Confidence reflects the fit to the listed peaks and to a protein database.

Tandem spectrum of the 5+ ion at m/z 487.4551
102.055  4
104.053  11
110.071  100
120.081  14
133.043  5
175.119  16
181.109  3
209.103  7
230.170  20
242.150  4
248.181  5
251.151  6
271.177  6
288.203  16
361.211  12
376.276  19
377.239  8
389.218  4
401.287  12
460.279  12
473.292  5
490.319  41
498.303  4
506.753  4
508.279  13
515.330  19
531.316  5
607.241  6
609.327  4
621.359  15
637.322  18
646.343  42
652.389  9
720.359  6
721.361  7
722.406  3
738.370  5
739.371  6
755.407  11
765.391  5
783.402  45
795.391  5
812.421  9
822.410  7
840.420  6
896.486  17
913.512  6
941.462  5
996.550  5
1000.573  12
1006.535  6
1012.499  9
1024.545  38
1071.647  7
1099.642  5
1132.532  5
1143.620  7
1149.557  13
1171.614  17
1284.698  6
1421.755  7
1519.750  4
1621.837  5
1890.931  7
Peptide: (+229.16)-MVADHLQFLHAEC(+57.02)HNIIR
Probability: 0.99
Modifications: a TMT 6/10/11-plex tag on the N-terminus and carbamidomethylation on C13 | Precursor error: -0.7 ppm | Share of listed intensity explained: 73% | Source protein: Cullin-2 (CUL2, Q13617) | Species: Homo sapiens | Order taken from the database: none
Fragment annotation: 102.06 E immonium; 104.05 M immonium; 110.07 H immonium; 120.08 F immonium; 133.04 C(cam) immonium; 175.12 y1; 181.11 int(HA-CO); 209.10 int(HA); 230.17 tag ion; 242.15 int(LQ); 251.15 int(HL); 271.18 y2-NH3; 288.20 y2; 361.21 b1; 389.22 int(LQF); 401.29 y3; 460.28 b2; 498.30 y4-NH3; 506.75 y8++; 515.33 y4; 531.32 b3; 646.34 b4; 652.39 y5; 755.41 a5; 765.39 b5-H2O; 783.40 b5; 795.39 y6-NH3; 812.42 y6; 896.49 b6; 941.46 y7; 996.55 a7; 1006.54 b7-H2O; 1012.50 y8; 1024.55 b7; 1132.53 y9-NH3; 1143.62 a8; 1149.56 y9; 1171.61 b8; 1284.70 b9; 1421.76 b10; 1519.75 y12-H2O; 1621.84 b12

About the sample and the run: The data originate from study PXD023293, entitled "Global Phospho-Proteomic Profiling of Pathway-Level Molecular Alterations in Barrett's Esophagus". The biological source of the sample is Homo sapiens. Sample details: material: esophageal biopsy; multiplexed: Barrett's esophagus, paired adjacent normal and non-Barrett's control biopsies. The protease here was trypsin. Spectra from Q Exactive HF-X. Note that fragments of known charge are reported as if singly charged.